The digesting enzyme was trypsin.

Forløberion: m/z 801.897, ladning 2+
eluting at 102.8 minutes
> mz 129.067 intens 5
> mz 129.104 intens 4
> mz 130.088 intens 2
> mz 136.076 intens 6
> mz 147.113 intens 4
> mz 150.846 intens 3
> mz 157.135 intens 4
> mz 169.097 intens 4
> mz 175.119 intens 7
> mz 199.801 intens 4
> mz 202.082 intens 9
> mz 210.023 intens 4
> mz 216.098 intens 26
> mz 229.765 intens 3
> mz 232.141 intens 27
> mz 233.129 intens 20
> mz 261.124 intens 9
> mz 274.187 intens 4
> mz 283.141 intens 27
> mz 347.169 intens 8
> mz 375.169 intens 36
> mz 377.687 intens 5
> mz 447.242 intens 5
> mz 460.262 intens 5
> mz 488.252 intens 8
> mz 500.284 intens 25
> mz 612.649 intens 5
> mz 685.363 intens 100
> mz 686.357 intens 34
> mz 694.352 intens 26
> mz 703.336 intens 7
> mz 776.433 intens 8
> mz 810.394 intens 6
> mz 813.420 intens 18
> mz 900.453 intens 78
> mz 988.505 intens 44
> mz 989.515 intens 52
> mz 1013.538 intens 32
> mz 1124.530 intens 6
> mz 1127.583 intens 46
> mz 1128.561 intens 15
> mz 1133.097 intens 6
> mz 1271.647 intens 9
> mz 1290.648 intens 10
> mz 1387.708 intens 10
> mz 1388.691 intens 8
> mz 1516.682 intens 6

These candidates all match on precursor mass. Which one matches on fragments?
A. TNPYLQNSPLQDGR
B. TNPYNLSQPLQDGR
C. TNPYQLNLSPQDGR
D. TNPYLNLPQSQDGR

Chosen: B (TNPYNLSQPLQDGR). Count the b and y ions that match: 10 for A, 14 for B, 9 for C and 11 for D.

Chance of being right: 0.99
Ions assigned: 175.119 [y1], 232.141 [y2], 347.169 [y3], 685.363 [y6], 813.420 [y7], 900.453 [y8], 1013.538 [y9], 1127.583 [y10], 1290.648 [y11], 1387.708 [y12], 694.352 [y12²⁺], 216.098 [b2], 703.336 [b6], 1128.561 [b10], 233.129 [PY-CO internal], 261.124 [PY internal], 375.169 [NPY internal], 488.252 [PYNL internal], 136.076 [imm. Y]